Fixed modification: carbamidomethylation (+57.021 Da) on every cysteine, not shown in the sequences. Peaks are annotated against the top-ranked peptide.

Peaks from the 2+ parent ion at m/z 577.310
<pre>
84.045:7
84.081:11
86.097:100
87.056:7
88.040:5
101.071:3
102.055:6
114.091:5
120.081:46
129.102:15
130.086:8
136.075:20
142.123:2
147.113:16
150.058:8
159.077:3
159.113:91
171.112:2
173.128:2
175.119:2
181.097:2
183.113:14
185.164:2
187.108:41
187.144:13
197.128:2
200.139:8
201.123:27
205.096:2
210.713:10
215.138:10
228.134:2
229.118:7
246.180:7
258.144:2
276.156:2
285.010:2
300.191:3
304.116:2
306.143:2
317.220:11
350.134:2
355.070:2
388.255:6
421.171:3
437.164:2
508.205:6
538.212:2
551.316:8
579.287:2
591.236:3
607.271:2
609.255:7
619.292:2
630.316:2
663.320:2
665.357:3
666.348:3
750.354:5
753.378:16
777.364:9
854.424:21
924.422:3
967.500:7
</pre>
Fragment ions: y1 +K 147.113; y2 +V 246.180; y3 +A 317.220; y4 +A 388.255; y5 +Y 551.316; y6 +D 666.348; y7 +S 753.378; y8 +T 854.424; y9 +I 967.500; b2 +SV 187.108; b3 +I 300.191; y1-18 129.102; y1-17 130.086; a2 159.113; AV internal 171.112; IT-28 internal 187.144; IT-18 internal 197.128; IT internal 215.138; TSD internal 304.116; YAA internal 306.143; DYA internal 350.134; DYAA internal 421.171; SDYA internal 437.164; imm K-17 84.081; imm L/I 86.097; imm D 88.040; imm Y 136.075
Best candidate: SVITSDYAAVK
How sure: confident
Molecular formula: C51H84N12O18 | Calculated mass: 1152.6027 Da | Share of listed intensity explained: 66%

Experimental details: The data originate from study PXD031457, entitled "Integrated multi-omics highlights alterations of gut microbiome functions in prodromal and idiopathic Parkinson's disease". Conditions of this sample: organism: human gut metagenome; material: feces; clinical group: idiopathic REM sleep behaviour disorder. Peptides were produced with trypsin as the protease. The mass spectrometer used for acquisition was Q Exactive HF.